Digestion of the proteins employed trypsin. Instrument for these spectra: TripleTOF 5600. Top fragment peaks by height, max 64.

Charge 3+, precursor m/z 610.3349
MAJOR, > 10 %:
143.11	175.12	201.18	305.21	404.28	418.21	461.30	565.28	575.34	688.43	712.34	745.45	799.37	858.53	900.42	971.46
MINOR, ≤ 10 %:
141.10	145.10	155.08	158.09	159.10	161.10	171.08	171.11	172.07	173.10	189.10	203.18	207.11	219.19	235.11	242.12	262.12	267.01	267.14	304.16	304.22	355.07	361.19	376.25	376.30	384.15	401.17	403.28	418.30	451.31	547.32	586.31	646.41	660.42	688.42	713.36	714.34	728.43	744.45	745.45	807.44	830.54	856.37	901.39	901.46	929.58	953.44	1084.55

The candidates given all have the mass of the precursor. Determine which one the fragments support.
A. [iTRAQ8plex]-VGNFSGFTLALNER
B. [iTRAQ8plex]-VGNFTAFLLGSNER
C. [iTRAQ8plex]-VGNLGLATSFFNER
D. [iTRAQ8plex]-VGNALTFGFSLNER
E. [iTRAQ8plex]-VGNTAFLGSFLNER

C.

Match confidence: almost certain, 99%
Matched peaks: 575.34 (b3), 565.28 (y4), 971.46 (y8), 799.37 (y6), 404.28 (b1), 900.42 (y7), 858.53 (b6), 712.34 (y5), 175.12 (y1), 461.30 (b2), 688.43 (b4), 305.21 (tag ion), 418.21 (y3), 953.44 (y8-H2O), 728.43 (b5-NH3), 713.36 (y13^2), 207.11 (internal SF-CO), 171.11 (internal LG), 235.11 (internal SF), 745.45 (b5), 401.17 (y3-NH3), 158.09 (y1-NH3), 304.16 (y2), 929.58 (b7), 262.12 (internal FN), 830.54 (a6), 172.07 (internal GN), 1084.55 (y9)